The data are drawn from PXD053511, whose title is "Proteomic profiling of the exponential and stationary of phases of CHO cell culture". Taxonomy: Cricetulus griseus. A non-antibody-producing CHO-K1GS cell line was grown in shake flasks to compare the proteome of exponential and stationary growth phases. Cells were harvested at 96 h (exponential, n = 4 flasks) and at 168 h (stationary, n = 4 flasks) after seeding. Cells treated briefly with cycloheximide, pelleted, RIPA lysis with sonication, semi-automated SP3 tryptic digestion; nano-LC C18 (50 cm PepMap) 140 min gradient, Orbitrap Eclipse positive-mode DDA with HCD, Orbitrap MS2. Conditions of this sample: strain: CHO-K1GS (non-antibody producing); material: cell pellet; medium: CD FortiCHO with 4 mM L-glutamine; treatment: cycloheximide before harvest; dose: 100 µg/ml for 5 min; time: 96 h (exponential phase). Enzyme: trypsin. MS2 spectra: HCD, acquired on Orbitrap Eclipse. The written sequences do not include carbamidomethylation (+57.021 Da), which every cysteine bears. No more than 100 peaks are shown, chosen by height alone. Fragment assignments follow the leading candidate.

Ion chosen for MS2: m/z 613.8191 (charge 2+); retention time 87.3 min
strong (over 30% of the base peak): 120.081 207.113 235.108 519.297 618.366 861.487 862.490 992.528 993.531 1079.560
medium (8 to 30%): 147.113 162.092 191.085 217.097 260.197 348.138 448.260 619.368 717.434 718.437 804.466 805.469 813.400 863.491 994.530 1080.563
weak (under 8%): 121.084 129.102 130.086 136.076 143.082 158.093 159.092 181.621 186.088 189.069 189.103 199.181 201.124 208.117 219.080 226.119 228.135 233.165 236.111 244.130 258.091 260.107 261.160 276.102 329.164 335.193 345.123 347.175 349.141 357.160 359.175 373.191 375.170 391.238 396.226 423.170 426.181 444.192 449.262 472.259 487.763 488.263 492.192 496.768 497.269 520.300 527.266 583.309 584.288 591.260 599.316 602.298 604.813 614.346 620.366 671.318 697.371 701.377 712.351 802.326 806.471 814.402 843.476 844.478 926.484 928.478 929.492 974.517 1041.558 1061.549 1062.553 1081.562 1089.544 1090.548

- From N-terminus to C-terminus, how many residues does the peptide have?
  It has 12 residues.

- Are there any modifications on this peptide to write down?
  No, none.

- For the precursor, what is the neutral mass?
  In daltons, 1225.624, from (m/z − 1.00728) × 2.

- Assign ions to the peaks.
  y1 147.113
y2 260.197
y3 391.238
y4 448.260
y5 519.297
y6 618.366
y7 717.434
y8 804.466
y9 861.487
y10 992.528
y10(2+) 496.768
y11 1079.560
b2 235.108
b4 423.170
y1-H2O 129.102
y1-NH3 130.086
y9-H2O 843.476
y10-H2O 974.517
y10-H2O(2+) 487.763
y11-H2O 1061.549
b2-H2O 217.097
b3-H2O 348.138
b5-H2O 492.192
b6-H2O 591.260
a2 207.113
p-H2O(2+) 604.813
MG internal 189.069
SM-CO internal 191.085
SM internal 219.080
GSV-H2O internal 226.119
VAG internal 228.135
GSV internal 244.130
SMG-H2O internal 258.091
AGM internal 260.107
SMG internal 276.102
VAGM internal 359.175
AGML internal 373.191
MGSV internal 375.170
Imm-F 120.081
Imm-F+i 121.084
a2+i 208.117
b2+i 236.111
b3-H2O+i 349.141
y4+i 449.262
y10-H2O(2+)+i 488.263
y10(2+)+i 497.269
y5+i 520.300
y6+i 619.368
y6+2i 620.366
y7+i 718.437
y8+i 805.469
y8+2i 806.471
y9-H2O+i 844.478
y9+i 862.490
y9+2i 863.491
y10+i 993.531
y10+2i 994.530
y11-H2O+i 1062.553
y11+i 1080.563
y11+2i 1081.562

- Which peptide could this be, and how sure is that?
  FSMGSVVAGMLK - 99%
Looks chimeric with: NAEGEATELITETFTSK (3+, m/z 614.30): b2 186.088, y3 335.193, y5 583.309, y6 712.351, b8 802.326, y7 813.400, y8 926.484